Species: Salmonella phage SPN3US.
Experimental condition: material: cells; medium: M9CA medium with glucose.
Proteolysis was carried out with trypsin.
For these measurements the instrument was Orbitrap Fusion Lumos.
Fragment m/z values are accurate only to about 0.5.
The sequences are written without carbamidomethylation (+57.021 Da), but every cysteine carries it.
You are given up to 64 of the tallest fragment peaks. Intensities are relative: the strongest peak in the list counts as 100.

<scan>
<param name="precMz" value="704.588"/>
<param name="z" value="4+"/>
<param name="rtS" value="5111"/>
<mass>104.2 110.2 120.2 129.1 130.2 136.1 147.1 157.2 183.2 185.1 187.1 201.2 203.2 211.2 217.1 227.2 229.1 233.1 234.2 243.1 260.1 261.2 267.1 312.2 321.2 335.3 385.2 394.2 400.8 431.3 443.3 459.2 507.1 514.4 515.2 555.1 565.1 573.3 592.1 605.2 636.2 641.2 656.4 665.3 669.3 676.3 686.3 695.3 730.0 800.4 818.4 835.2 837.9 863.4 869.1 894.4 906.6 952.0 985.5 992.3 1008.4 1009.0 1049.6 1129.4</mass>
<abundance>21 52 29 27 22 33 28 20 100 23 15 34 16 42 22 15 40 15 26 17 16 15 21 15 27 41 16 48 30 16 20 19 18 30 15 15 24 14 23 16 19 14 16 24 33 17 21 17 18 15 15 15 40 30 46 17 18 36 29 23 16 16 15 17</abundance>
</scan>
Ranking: {"PLFSSHMIDLSEESLHENIEICSK": "99%"}
Modifications: only the fixed ones
Calculated mass: 2814.3204 Da
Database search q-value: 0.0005
Precursor neutral mass: 2814.323 Da
Annotated peaks: 147.1 is y1, 234.2 is y2, 394.2 is y3, 507.1 is y4, 636.2 is y5, 863.4 is y7, 992.3 is y8, 665.3 is y11^2+, 730.0 is y12^2+, 837.9 is y14^2+, 894.4 is y15^2+, 952.0 is y16^2+, 1008.4 is y17^2+, 869.1 is y22^3+, 211.2 is b2, 669.3 is b6, 335.3 is b6^2+, 800.4 is b7, 400.8 is b7^2+, 129.1 is y1-18, 217.1 is y2-17, 183.2 is a2, 104.2 is imm M, 110.2 is imm H, 120.2 is imm F